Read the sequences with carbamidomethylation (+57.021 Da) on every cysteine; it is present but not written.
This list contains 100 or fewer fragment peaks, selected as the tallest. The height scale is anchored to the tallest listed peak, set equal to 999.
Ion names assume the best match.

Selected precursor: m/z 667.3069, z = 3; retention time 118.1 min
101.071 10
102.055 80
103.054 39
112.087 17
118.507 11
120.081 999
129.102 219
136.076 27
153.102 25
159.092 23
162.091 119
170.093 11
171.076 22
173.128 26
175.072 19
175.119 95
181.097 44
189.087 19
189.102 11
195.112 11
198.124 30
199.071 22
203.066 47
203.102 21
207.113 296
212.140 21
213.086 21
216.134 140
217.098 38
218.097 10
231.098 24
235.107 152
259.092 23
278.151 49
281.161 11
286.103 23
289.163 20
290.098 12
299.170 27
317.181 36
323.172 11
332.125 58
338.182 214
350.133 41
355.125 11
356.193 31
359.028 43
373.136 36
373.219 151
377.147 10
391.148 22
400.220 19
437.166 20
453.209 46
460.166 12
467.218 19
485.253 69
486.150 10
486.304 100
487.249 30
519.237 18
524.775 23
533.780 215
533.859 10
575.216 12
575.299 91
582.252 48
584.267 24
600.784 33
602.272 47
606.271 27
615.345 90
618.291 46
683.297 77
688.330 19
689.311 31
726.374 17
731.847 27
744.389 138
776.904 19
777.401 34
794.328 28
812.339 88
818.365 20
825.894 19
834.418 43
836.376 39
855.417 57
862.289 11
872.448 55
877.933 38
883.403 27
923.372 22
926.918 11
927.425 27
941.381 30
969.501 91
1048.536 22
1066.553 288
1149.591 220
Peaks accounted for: 101.07 (immonium Q); 102.06 (immonium E); 112.09 (immonium R-NH3); 120.08 (immonium F); 171.08 (ST-H2O internal); 175.07 (SD-CO internal); 175.12 (y1); 189.09 (ST internal); 195.11 (PP internal); 198.12 (SK-H2O internal); 203.07 (SD internal); 207.11 (a2); 216.13 (SK internal); 217.10 (b2-H2O); 231.10 (EE-CO internal); 235.11 (b2); 259.09 (EE internal); 290.10 (SDS internal); 299.17 (y5-H2O²⁺); 317.18 (TSK internal); 323.17 (PPQ internal); 332.13 (b3-H2O); 350.13 (b3); 356.19 (y3-NH3); 373.22 (y3); 391.15 (SDST internal); 437.17 (b4); 467.22 (b9-H3PO4²⁺); 485.25 (y8²⁺); 486.30 (y4); 524.78 (y9-H2O²⁺); 533.78 (y9²⁺); 575.30 (y10-H3PO4²⁺); 615.35 (y5); 688.33 (y11²⁺); 726.37 (y6-H2O); 731.85 (y12²⁺); 744.39 (y6); 776.90 (y14-H3PO4²⁺); 777.40 (y14-H3PO4²⁺ 13C); 825.89 (y14²⁺); 834.42 (y15-H3PO4²⁺); 836.38 (b8-H3PO4); 855.42 (y7-NH3); 872.45 (y7); 877.93 (y16-H3PO4²⁺); 883.40 (y15²⁺); 926.92 (y16²⁺); 969.50 (y8); 1048.54 (y9-H2O); 1066.55 (y9); 1149.59 (y10-H3PO4)
Likeliest peptide: FSDSTSKT(ph)PPQEELPTR
Conf.: 99%
Molecular formula: C82H131N22O34P
Bonds covered: 14 of 16
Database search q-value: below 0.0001
Stretches of unproven order: K7-T8, P15-T16

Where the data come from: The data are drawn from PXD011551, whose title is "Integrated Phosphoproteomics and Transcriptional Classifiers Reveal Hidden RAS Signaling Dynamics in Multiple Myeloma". The sample originates from Homo sapiens. Sample details: health: multiple myeloma; strain: MM.1S; extract: phosphopeptide enrichment (Fe3+-IMAC). Protein cleavage by trypsin. Spectra were acquired by HCD fragmentation; the instrument was Q Exactive Plus.